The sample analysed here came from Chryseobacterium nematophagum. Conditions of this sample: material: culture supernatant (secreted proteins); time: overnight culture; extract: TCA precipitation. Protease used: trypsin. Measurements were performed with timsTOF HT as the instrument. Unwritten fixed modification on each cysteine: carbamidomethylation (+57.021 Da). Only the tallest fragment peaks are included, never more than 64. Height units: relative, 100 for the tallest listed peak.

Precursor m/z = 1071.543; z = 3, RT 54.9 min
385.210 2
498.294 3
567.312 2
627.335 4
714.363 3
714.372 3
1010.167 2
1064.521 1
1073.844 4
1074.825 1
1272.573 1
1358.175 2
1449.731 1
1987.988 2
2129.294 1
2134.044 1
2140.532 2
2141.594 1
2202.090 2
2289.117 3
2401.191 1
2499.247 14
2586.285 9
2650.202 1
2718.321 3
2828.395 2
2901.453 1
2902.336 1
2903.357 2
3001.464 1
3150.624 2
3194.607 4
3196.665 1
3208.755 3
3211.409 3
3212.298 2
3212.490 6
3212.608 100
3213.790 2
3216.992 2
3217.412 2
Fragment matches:
| m/z | ion |
|---|---|
| 1987.988 | y(19) |
| 2202.090 | y(21) +DV |
| 2289.117 | y(22) +S |
| 2499.247 | y(24) +PI |
| 2586.285 | y(25) +S |
| 1358.175 | y(26)^2 +E |
| 2828.395 | y(27) +L |
| 1010.167 | y(29)^3 +EA |
| 385.210 | b(4) |
| 498.294 | b(5) +L |
| 627.335 | b(6) +E |
| 714.363 | b(7) +S |
| 3212.608 | p |
Potential peptides: {"LAEALESPISDVDGM(ox)VIAAHSDTGM(ox)LPLLSK": "60%", "something else": "40%"}